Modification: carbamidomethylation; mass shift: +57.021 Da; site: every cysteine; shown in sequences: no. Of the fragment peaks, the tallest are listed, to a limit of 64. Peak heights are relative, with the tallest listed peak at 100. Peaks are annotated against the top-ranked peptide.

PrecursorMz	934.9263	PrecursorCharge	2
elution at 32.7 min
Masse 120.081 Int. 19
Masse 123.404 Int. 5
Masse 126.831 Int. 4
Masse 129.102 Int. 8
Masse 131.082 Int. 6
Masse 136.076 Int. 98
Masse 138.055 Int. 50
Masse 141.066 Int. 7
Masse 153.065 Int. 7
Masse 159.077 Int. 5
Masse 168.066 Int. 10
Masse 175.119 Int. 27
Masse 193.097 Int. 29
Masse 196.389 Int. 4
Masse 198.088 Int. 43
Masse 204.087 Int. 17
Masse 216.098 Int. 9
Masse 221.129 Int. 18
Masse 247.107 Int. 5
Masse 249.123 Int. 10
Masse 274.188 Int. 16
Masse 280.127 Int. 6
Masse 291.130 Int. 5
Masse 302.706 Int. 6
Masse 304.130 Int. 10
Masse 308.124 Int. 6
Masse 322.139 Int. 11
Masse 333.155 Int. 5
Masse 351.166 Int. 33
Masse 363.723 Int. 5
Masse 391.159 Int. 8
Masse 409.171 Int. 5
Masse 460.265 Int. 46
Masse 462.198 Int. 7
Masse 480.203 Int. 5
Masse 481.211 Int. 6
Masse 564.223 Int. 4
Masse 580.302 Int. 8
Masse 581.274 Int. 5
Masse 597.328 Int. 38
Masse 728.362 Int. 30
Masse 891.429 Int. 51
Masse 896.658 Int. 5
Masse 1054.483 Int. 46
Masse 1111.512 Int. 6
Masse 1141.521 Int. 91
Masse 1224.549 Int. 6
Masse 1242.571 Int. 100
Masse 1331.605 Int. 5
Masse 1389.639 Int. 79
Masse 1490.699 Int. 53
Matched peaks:
- 120.081: F immonium
- 131.082: a2+
- 136.076: Y immonium
- 141.066: b2-H2O+
- 159.077: b2+
- 175.119: y1+
- 198.088: b3-H2O+
- 216.098: b3+
- 221.129: TF-CO internal
- 249.123: TF internal
- 274.188: y2+
- 304.130: GYT-H2O internal
- 308.124: SGY internal
- 322.139: GYT internal
- 409.171: SGYT internal
- 460.265: y3+
- 462.198: b5-H2O+
- 480.203: b5+
- 580.302: y4-NH3+
- 597.328: y4+
- 728.362: y5+
- 891.429: y6+
- 1054.483: y7+
- 1141.521: y8+
- 1224.549: y9-H2O+
- 1242.571: y9+
- 1389.639: y10+
- 1490.699: y11+
Candidates, best first:
  ASGYTFTSYYMHWVR, probability 99%
Monoisotopic mass: 1867.8352 Da; Cleavages seen: 13 of 14; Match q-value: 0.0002; Source protein: Immunoglobulin heavy variable 1-46 (IGHV1-46, P01743); Measured neutral mass: 1867.838 Da; Order not shown by the fragments: A1-S2

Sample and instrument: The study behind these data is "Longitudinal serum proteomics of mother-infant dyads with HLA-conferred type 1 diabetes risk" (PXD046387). Sample: Homo sapiens. Sample conditions: material: serum; clinical group: HLA-conferred type 1 diabetes risk. The protease used was trypsin. The spectra come from Q Exactive HF, and fragmentation was by HCD.